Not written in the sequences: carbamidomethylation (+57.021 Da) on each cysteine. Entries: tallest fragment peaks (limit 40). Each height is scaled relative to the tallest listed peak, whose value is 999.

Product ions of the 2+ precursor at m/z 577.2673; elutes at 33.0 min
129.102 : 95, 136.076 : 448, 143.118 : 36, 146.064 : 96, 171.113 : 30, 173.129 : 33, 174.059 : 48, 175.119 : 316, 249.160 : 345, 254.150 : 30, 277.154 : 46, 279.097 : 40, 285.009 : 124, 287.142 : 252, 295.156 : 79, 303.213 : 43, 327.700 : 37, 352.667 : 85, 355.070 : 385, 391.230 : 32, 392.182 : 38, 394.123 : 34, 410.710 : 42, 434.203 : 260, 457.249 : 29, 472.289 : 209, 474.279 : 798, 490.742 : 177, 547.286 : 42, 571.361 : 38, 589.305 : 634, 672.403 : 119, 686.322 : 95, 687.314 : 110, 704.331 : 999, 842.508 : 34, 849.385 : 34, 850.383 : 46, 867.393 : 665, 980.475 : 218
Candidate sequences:
- (+42.01)-MLYDDGNKR (99%)
Theoretical neutral mass: 1152.5234 Da | Mass error: -2.9 ppm | Matched intensity: 80% | Cleavages seen: 7 of 8 | Source protein: Vasodilator-stimulated phosphoprotein (VASP, P50552) | Organism: Homo sapiens
Ions assigned:
129.102 : 95 "?", 136.076 : 448 "imm Y", 143.118 : 36 "?", 146.064 : 96 "a1", 171.113 : 30 "?", 173.129 : 33 "?", 174.059 : 48 "b1", 175.119 : 316 "y1", 249.160 : 345 "LY-CO internal", 254.150 : 30 "?", 277.154 : 46 "LY internal", 279.097 : 40 "YD internal", 285.009 : 124 "?", 287.142 : 252 "b2", 295.156 : 79 "y5++", 303.213 : 43 "y2", 327.700 : 37 "?", 352.667 : 85 "y6++", 355.070 : 385 "?", 391.230 : 32 "?", 392.182 : 38 "LYD internal", 394.123 : 34 "YDD internal", 410.710 : 42 "?", 434.203 : 260 "y7++", 457.249 : 29 "y4-NH3", 472.289 : 209 "?", 474.279 : 798 "y4", 490.742 : 177 "y8++", 547.286 : 42 "?", 571.361 : 38 "?", 589.305 : 634 "y5", 672.403 : 119 "?", 686.322 : 95 "y6-H2O", 687.314 : 110 "?", 704.331 : 999 "y6", 842.508 : 34 "?", 849.385 : 34 "y7-H2O", 850.383 : 46 "?", 867.393 : 665 "y7", 980.475 : 218 "y8"

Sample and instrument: The sample was prepared from Homo sapiens. The spectra were recorded with HCD fragmentation.